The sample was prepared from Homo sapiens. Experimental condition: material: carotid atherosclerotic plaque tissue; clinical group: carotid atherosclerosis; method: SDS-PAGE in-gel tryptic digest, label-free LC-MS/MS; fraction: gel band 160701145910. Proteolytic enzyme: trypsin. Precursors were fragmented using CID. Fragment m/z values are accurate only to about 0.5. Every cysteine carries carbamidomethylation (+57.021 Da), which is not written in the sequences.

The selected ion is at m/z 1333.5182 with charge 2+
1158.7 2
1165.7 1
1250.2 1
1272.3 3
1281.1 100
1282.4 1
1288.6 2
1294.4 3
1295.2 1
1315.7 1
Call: no peptide assigned
Measured neutral mass: 2665.022 Da